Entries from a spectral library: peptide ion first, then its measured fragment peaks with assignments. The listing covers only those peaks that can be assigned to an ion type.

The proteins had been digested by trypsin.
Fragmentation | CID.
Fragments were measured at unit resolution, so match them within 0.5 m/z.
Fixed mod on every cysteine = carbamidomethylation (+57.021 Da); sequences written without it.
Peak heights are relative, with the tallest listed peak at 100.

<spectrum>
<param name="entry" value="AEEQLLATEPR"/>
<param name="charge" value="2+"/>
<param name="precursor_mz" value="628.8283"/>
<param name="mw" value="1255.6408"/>
<mz_values>272.2 401.2 502.4 571.2 573.3 619.5 684.3 686.3 755.3 856.4</mz_values>
<intensity_values>28 24 35 22 60 100 21 30 21 24</intensity_values>
<label>"y2" "y3" "y4" "b5" "y5" "precursor-H2O(2+)" "b6" "y6" "b7" "b8"</label>
</spectrum>
Certainty: near certain